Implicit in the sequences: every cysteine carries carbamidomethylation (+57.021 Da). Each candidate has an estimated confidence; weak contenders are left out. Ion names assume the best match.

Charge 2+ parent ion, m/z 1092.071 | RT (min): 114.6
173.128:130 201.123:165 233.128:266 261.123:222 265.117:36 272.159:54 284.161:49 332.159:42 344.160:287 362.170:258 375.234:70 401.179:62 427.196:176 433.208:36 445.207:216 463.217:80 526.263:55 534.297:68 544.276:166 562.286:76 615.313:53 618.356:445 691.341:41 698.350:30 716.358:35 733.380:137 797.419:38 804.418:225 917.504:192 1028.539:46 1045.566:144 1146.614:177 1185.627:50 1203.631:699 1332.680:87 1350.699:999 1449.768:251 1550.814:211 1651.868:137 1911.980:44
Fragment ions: y3 at 375.234, y6 at 618.356, y7 at 733.380, y8 at 804.418, y9 at 917.504, y10 at 1045.566, y11 at 1146.614, y12 at 1203.631, y13 at 1350.699, y14 at 1449.768, y15 at 1550.814, y16 at 1651.868, y18 at 1911.980, b2 at 201.123, b3 at 272.159, y10-NH3 at 1028.539, y12-H2O at 1185.627, y13-H2O at 1332.680, b6-H2O at 615.313, b7-H2O at 716.358, a2 at 173.128, int. PY-CO at 233.128, int. PY at 261.123, int. YT at 265.117, int. APY at 332.159, int. PYT-H2O at 344.160, int. PYT at 362.170, int. APYT at 433.208, int. PYTT at 463.217, int. PYTTV at 562.286
Plausible peptides: {"SLAPYTTVFGTQLADATATVR": "almost certain"}
Intensity explained: 86% | Bond coverage: 14 of 20 | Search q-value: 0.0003 | Measured neutral mass: 2182.127 Da

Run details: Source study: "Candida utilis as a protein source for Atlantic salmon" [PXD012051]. The sample material stems from Salmo salar. The sample: material: blood plasma. The digest was prepared with trypsin. The mass spectrometer used for acquisition was Q Exactive.